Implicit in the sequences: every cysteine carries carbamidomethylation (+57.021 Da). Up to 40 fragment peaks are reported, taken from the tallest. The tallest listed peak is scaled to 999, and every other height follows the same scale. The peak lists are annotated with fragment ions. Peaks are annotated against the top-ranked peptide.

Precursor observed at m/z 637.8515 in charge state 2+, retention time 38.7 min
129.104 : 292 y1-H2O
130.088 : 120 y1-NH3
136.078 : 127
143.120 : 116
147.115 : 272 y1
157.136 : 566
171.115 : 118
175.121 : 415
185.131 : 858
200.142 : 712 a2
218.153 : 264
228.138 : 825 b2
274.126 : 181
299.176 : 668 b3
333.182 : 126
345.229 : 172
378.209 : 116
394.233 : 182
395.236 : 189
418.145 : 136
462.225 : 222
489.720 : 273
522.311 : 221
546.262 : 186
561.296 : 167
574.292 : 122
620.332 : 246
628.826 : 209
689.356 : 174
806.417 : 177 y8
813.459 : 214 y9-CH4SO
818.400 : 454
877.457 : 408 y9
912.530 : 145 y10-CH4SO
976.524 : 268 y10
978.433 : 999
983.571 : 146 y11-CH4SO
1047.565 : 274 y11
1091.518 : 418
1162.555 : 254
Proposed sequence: NLAVASTM(ox)GPGLK (0.90)
Modifications: oxidation on M8; Protein: Large ribosomal subunit protein uL1 (rplA, A0A1D2KCY2); Position in protein: 211-223; Taxon: Brochothrix thermosphacta; Observed mass: 1273.688 Da; Stretches of unproven order: N1-L2, S6-L12

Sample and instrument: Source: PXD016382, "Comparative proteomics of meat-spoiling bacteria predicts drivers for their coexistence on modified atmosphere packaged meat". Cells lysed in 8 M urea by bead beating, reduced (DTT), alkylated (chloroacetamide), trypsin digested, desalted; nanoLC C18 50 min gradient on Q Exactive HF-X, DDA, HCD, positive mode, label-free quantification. Sample details: material: bacterial cells; medium: meat simulation medium; time: exponential growth phase. Proteins were proteolysed with trypsin. Instrument = Q Exactive HF-X; fragmentation = HCD.